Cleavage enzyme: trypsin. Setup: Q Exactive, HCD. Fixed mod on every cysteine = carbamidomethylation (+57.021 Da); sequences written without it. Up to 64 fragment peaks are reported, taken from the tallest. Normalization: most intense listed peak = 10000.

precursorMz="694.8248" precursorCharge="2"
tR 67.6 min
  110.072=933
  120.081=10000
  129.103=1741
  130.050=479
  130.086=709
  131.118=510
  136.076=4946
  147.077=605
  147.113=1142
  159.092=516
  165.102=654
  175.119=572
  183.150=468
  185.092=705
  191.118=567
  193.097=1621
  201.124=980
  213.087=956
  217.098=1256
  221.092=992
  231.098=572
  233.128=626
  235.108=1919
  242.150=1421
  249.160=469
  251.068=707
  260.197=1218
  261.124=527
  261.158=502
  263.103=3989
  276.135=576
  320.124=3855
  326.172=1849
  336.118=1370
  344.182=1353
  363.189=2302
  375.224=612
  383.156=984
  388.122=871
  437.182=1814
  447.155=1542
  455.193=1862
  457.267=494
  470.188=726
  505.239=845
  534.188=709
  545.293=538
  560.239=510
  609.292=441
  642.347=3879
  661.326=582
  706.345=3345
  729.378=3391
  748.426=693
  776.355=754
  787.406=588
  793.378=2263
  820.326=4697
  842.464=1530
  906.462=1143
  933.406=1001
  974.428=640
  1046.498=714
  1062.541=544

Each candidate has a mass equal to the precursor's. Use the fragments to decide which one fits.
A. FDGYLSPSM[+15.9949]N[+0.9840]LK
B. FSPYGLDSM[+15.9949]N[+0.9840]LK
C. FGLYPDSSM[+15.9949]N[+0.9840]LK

A: FDGYLSPSM[+15.9949]N[+0.9840]LK. Count of matched b and y ions: 9 for A, 5 for B and 4 for C.

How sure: 98%
Identified fragments:
- 120.081: imm(F)
- 129.103: y(1)-18
- 130.086: y(1)-17
- 136.076: imm(Y)
- 147.113: y(1)
- 185.092: int(SP)
- 193.097: int(GY-28)
- 201.124: int(LS)
- 221.092: int(GY)
- 235.108: a(2)
- 260.197: y(2)
- 263.103: b(2)
- 320.124: b(3)
- 336.118: int(DGY)
- 375.224: y(3)
- 447.155: int(PSM[+15.9949]N[+0.9840])
- 505.239: y(4)-17
- 545.293: y(5)-64
- 560.239: int(PSM[+15.9949]N[+0.9840]L)
- 609.292: y(5)
- 642.347: y(6)-64
- 706.345: y(6)
- 729.378: y(7)-64
- 776.355: y(7)-17
- 793.378: y(7)
- 842.464: y(8)-64
- 906.462: y(8)
- 1062.541: y(10)-64